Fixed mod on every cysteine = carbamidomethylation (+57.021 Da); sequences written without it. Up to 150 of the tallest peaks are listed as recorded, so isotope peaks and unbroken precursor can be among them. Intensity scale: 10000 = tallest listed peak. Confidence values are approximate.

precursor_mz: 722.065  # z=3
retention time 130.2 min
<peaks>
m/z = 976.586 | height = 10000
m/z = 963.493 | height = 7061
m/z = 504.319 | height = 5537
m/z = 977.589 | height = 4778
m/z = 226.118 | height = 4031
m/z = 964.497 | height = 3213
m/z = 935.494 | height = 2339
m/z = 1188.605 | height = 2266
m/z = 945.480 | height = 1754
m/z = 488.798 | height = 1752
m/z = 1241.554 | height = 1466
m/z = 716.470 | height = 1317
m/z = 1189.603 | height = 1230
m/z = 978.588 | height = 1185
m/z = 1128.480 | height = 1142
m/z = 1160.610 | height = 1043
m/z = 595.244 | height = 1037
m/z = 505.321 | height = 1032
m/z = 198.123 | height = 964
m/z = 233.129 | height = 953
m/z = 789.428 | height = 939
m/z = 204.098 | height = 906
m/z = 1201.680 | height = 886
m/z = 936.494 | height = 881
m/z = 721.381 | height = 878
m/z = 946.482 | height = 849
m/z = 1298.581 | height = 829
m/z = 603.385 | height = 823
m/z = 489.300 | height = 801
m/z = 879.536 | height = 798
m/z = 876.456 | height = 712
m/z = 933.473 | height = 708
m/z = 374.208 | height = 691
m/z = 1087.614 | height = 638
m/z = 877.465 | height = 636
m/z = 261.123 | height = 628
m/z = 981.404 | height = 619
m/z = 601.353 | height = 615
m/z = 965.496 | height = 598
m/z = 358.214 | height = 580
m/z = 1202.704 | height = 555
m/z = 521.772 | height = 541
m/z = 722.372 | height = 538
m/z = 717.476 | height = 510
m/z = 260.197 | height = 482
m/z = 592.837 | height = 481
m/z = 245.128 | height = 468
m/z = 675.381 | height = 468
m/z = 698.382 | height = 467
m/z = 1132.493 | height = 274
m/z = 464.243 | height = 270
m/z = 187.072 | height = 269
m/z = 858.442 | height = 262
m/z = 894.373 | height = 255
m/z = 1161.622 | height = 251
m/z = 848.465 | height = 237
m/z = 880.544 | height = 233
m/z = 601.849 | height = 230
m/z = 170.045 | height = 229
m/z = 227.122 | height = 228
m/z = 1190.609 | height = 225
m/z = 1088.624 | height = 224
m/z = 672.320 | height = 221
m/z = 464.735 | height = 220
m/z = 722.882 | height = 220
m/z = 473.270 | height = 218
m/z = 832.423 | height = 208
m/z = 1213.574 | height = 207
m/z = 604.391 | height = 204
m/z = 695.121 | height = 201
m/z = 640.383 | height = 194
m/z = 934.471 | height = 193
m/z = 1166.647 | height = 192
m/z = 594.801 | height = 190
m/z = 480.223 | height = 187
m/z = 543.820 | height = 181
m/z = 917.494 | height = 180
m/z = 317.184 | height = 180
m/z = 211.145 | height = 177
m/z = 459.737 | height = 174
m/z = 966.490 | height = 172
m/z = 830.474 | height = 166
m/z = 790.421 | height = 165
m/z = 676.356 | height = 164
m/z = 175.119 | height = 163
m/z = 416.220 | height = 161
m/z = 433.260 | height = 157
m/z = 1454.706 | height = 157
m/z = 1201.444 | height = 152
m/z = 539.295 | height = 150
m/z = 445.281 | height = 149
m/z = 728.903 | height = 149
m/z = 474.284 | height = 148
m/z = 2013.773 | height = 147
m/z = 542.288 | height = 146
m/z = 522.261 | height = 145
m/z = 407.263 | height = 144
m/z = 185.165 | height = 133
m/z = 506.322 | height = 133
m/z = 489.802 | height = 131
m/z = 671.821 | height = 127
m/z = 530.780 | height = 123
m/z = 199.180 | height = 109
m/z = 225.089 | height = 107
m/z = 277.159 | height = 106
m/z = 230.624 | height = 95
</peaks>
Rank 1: LYRELNSSPQPYLVPFLK (prob. 99%)
Elemental formula: C103H158N24O27; Source protein: Transcription initiation factor TFIID subunit 4 (TAF4, O00268); Organism: Homo sapiens; Observed mass: 2163.173 Da; Residues the ladder does not order: L1-Y2, E4-L5, L17-K18
Peaks accounted for:
ion	m/z
y2	260.197
y3	407.263
y4	504.319
y5	603.385
y6	716.470
y7	879.536
y8	976.586
y8^2	488.798
y10	1201.680
y10^2	601.353
b2	277.159
b3	433.260
b5	675.381
b6	789.428
b7	876.456
b8	963.493
b9^2	530.780
b10	1188.605
b10^2	594.801
y9-17	1087.614
y10-17^2	592.837
b7-18	858.442
b8-18	945.480
b9-18^2	521.772
b9-17^2	522.261
a7	848.465
a8	935.494
a10	1160.610
internal PQ-28	198.123
internal PQ	226.118
internal PY-28	233.129
internal PF	245.128
internal PY	261.123
internal PFL	358.214
internal PYL	374.208
internal PQ 13C	227.122
y8^2 13C	489.300
y8^2 13C2	489.802
y4 13C	505.321
y4 13C2	506.322
y5 13C	604.391
y6 13C	717.476
b7 13C	877.465
y7 13C	880.544
a8 13C	936.494
b8-18 13C	946.482
b8 13C	964.497
b8 13C2	965.496
y8 13C	977.589
y8 13C2	978.588
y9-17 13C	1088.624
a10 13C	1161.622
b10 13C	1189.603
b10 13C2	1190.609

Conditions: Organism(s): Homo sapiens. Peptides were generated by digestion with trypsin. Peptides were fragmented with HCD.